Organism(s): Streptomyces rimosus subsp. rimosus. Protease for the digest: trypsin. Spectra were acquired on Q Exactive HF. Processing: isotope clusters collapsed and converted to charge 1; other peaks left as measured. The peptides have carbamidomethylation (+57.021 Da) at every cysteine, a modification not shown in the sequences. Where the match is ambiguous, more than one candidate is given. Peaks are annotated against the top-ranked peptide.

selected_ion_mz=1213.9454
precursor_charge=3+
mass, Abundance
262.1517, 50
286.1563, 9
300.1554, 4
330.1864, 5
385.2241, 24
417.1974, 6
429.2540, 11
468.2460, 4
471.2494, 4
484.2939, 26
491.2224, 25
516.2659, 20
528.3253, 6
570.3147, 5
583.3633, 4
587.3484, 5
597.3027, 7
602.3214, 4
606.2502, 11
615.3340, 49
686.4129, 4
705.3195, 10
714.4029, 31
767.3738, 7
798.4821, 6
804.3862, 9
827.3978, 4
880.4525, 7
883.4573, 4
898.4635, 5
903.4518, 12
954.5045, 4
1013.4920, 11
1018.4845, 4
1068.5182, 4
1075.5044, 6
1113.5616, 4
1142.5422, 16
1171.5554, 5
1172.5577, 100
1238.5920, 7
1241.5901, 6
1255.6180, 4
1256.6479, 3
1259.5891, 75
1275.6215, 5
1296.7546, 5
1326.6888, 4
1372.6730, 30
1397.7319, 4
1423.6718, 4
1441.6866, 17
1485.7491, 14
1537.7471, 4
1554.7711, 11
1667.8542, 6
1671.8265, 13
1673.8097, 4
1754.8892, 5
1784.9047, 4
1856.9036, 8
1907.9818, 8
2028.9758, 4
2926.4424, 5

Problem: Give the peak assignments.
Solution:
y2+: 262.1517
y5+: 491.2224
y6+: 606.2502
y7+: 705.3195
y8+: 804.3862
y9+: 903.4518
y10+: 1018.4845
y11+: 1075.5044
y12+: 1172.5577
y13+: 1259.5891
y14+: 1372.6730
y15+: 1485.7491
y17+: 1671.8265
y18+: 1784.9047
y20+: 2028.9758
y30+: 2926.4424
b3+: 385.2241
b4+: 484.2939
b5+: 615.3340
b6+: 714.4029
b14+: 1397.7319
y13-H2O+: 1241.5901
a6+: 686.4129
internal-VW: 286.1563
internal-ELG: 300.1554
internal-VMV: 330.1864
internal-WVM: 417.1974
internal-PGDVV: 468.2460
internal-IDEL: 471.2494
internal-VWVM: 516.2659

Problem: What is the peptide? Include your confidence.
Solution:
* VVWVMVPAGAATQSTIDELGELLSPGDVVVDGGN(deam)SR (confidence 0.98)

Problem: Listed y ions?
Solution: y2, y5, y6, y7, y8, y9, y10, y11, y12, y13, y14, y15, y17, y18, y20 and y30.

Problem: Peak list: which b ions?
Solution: b3, b4, b5, b6 and b14.